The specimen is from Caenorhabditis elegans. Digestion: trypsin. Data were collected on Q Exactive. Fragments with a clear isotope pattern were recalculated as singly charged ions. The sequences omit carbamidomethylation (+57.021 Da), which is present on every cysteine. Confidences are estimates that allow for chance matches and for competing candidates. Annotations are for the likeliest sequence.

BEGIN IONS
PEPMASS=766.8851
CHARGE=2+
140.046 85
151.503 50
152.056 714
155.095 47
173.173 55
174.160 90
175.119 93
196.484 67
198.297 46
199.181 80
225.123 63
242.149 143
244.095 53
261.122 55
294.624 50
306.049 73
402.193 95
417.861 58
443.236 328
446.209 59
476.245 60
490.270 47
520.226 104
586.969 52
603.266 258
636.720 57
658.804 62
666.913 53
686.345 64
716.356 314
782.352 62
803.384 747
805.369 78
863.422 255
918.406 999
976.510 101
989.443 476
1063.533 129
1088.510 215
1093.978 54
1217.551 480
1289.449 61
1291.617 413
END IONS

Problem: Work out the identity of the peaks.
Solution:
ion	m/z
y1	175.119
y4	443.236
y5	603.266
y6	716.356
y7	863.422
y8	976.510
y9	1063.533
y11	1291.617
b2	242.149
b2-NH3	225.123

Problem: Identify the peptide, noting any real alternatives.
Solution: IQNNSLFICPGNR
Confidence in the match: high, 99%

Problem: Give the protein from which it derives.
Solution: Acetyl-CoA hydrolase (CELE_ZK1320.9, Q09657), residues 108 to 120.

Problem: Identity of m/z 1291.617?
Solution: m/z 1291.617 corresponds to y11, i.e. the last 11 residues (NNSLFICPGNR), charge 1+.